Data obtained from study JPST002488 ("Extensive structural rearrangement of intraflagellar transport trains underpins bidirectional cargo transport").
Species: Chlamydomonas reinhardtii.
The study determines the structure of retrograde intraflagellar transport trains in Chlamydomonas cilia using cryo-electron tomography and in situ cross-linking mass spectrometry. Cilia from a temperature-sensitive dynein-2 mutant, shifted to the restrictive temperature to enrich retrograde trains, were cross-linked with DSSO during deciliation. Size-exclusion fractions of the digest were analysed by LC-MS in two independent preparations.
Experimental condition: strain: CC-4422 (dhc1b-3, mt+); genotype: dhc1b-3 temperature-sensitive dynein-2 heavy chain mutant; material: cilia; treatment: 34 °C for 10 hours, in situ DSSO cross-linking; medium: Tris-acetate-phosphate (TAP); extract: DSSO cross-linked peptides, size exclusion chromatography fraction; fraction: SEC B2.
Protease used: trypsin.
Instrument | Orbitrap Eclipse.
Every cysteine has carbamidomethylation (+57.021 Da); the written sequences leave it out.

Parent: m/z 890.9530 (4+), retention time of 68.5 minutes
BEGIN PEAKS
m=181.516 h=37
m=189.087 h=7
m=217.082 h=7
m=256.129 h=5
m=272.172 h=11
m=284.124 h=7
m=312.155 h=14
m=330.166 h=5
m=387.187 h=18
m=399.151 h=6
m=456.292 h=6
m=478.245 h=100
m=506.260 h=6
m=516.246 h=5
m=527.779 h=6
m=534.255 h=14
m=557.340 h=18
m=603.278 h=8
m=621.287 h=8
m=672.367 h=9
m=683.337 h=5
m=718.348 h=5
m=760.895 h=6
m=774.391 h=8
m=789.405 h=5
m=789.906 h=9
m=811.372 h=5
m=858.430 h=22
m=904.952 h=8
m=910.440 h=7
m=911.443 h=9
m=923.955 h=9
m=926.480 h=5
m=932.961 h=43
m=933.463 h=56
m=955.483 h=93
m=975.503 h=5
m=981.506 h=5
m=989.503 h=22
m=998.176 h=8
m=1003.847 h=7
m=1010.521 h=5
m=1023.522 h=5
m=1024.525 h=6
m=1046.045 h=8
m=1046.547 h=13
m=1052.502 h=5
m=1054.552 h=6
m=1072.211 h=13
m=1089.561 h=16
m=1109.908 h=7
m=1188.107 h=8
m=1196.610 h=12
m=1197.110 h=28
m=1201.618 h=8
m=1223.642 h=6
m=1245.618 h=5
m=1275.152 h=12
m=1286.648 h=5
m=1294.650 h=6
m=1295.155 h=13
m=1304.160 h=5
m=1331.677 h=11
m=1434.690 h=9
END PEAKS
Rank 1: DTLGFSFLNGVDVSLLGTEGHTVFVPGEDTALPR 0.90
Calculated mass: 3559.7835 Da
Precursor error: -0.2 ppm
Cleavages seen: 14 of 33
Order taken from the database: D1-T2, F7-G10, V11-V23, G27-E28, A31-L32, P33-R34
Fragment assignments:
478.245	y9++
955.483	y9+
933.463	y18-H2O++ iso1
932.961	y18-H2O++
1197.110	y23-NH3++
989.503	y19-H2O++
858.430	y8+
387.187	b4+
557.340	y5+
1089.561	y21-H2O++
534.255	b5+
312.155	b3-H2O+
1295.155	b25-NH3++
1046.547	y20-NH3++
1275.152	y25-NH3++
1196.610	y23-H2O++
1331.677	y26-H2O++
272.172	y2+
672.367	y6+
789.906	y15-NH3++
1434.690	b14-H2O+
603.278	b6-H2O+
1201.618	y11+
621.287	b6+
1046.045	y20-H2O++
217.082	b2+
284.124	internal PGE
189.087	a2+
1054.552	y10+
527.779	y10++
760.895	y14-H2O++
506.260	a5+
456.292	y4+
399.151	internal PGED
1294.650	b25-H2O++
1245.618	b24-NH3++
516.246	b5-H2O+
1052.502	b10+
789.405	y15-H2O++
330.166	b3+